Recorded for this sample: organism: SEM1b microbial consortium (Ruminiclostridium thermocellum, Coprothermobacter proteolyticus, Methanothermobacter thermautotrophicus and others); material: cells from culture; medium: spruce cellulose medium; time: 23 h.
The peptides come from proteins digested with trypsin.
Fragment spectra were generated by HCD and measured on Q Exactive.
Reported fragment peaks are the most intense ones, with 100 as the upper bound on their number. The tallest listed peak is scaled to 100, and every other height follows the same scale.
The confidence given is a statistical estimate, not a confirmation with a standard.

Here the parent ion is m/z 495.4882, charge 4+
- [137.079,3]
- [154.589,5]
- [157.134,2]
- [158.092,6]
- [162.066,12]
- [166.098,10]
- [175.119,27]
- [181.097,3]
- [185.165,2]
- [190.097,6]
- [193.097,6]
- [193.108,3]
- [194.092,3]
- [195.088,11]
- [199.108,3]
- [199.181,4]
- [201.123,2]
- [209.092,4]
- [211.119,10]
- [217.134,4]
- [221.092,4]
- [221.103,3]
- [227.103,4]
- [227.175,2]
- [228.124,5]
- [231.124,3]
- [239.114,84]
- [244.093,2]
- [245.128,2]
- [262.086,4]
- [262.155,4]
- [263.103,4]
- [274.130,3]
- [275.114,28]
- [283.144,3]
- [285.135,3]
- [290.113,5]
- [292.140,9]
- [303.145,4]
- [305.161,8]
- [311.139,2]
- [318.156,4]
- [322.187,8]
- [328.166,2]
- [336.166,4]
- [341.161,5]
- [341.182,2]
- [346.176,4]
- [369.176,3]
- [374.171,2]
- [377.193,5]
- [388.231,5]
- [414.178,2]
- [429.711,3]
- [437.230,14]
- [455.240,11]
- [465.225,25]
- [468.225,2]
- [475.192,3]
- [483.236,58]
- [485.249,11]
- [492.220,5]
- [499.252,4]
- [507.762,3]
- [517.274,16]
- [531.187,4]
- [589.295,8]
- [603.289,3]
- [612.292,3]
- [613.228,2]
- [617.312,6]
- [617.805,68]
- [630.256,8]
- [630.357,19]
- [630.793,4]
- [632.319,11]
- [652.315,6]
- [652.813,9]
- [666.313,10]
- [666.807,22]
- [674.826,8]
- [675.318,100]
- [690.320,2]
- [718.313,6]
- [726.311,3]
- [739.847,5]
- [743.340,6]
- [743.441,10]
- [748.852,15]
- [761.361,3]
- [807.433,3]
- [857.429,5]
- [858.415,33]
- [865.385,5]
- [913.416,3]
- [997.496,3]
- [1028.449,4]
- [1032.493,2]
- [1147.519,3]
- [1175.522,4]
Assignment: HTPFFN(+0.98)GYRPQ(+0.98)FYFR - 99%
Modified residues: deamidation on N6 and deamidation on Q11 | Precursor mass error: +3.8 ppm | Share of listed intensity explained: 64% | Bonds covered: 13 of 14
Ion assignments: 175.119 is y1, 322.187 is y2, 485.249 is y3, 632.319 is y4, 761.361 is y5, 858.415 is y6, 429.711 is y6 2+, 507.762 is y7 2+, 589.295 is y8 2+, 617.805 is y9 2+, 675.318 is y10 2+, 748.852 is y11 2+, 239.114 is b2, 336.166 is b3, 483.236 is b4, 158.092 is y1-NH3, 305.161 is y2-NH3, 468.225 is y3-NH3, 997.496 is y7-NH3, 499.252 is y7-NH3 2+, 666.807 is y10-NH3 2+, 221.103 is b2-H2O, 318.156 is b3-H2O, 465.225 is b4-H2O, 612.292 is b5-H2O, 211.119 is a2, 455.240 is a4, 181.097 is int. TP-H2O, 193.097 is int. GY-CO, 199.108 is int. TP, 217.134 is int. PF-CO, 221.092 is int. GY, 227.103 is int. PQ(+0.98), 245.128 is int. PF, 263.103 is int. FN(+0.98), 283.144 is int. FY-CO, 311.139 is int. FY, 328.166 is int. TPF-H2O, 346.176 is int. TPF, 374.171 is int. PQ(+0.98)F, 377.193 is int. GYR, 492.220 is int. N(+0.98)GYR